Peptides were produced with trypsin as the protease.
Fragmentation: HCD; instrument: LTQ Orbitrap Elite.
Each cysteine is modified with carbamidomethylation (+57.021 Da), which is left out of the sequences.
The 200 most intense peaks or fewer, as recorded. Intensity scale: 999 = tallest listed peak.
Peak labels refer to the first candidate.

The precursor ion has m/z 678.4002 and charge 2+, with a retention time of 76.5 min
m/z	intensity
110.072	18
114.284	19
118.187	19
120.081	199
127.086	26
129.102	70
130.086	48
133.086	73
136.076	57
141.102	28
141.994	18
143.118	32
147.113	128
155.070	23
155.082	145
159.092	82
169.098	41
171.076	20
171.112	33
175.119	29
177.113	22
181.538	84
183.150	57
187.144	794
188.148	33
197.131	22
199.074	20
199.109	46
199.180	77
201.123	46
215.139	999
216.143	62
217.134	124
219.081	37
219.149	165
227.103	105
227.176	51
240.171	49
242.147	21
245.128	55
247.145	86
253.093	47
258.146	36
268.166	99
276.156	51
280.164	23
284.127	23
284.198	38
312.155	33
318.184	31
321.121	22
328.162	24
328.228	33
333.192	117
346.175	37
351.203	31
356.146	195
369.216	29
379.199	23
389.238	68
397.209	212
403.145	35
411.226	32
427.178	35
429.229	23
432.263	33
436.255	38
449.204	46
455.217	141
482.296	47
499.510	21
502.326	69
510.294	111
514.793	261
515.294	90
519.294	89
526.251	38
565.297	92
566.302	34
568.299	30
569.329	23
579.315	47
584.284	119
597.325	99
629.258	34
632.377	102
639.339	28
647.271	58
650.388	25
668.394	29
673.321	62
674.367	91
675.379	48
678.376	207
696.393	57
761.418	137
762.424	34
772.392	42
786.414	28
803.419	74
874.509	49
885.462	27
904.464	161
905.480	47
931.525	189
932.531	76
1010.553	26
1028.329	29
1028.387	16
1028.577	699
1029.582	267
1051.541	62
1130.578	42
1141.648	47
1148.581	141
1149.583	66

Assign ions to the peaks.
internal PG-CO at 127.086; y1-H2O at 129.102; y1-NH3 at 130.086; internal GI-CO at 143.118; y1 at 147.113; internal PG at 155.082; immonium W at 159.092; internal GI at 171.112; a2 at 187.144; a2 iso1 at 188.148; b2-H2O at 197.131; internal LI-CO at 199.180; internal LS at 201.123; b2 at 215.139; b2 iso1 at 216.143; internal LI at 227.176; internal IPG at 268.166; y2 at 333.192; internal PGIE at 397.209; y3 at 432.263; b5 at 482.296; internal PGIEL at 510.294; y9^2 at 514.793; y9^2 iso1 at 515.294; y4 at 519.294; internal PGIELS at 597.325; y5 at 632.377; y6 at 761.418; y6 iso1 at 762.424; y7 at 874.509; y8 at 931.525; y8 iso1 at 932.531; y9 at 1028.577; y9 iso1 at 1029.582

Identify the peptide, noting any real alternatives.
TLIPGIELSVWK
Confidence: firm, 99%
Probable co-eluting peptide: FVAPEEVLPFTEGDILEK (3+), giving b2 at 247.145; y2 at 276.156; b3 at 318.184; y3 at 389.238; y4 at 502.326; b6 at 673.321; y6 at 674.367; b7 at 772.392; y7 at 803.419; y8 at 904.464; y10 at 1148.581